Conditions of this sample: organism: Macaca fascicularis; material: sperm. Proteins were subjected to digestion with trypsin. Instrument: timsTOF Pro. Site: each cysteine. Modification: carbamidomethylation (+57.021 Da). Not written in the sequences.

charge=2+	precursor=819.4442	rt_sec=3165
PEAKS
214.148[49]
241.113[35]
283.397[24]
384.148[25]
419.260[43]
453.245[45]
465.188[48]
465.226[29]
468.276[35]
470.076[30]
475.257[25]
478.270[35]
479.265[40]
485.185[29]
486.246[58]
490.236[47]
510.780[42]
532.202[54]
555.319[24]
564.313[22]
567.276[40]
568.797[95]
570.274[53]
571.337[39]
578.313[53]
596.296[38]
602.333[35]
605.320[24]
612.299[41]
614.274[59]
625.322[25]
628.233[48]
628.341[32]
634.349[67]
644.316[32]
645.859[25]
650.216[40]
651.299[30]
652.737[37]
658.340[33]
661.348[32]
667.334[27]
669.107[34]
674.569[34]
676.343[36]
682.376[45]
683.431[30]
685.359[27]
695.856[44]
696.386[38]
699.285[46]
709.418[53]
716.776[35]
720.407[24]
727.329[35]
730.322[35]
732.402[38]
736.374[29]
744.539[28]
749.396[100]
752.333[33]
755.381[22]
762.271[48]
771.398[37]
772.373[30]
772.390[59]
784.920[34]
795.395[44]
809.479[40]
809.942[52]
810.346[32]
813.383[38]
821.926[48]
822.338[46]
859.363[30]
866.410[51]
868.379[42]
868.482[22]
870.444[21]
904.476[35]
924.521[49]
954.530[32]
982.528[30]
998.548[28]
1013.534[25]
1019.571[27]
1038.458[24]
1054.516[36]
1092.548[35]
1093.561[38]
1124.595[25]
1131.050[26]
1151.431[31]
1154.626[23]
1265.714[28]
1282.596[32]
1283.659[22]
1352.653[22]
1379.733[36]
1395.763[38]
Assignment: no reliable match
Precursor neutral mass: 1636.874 Da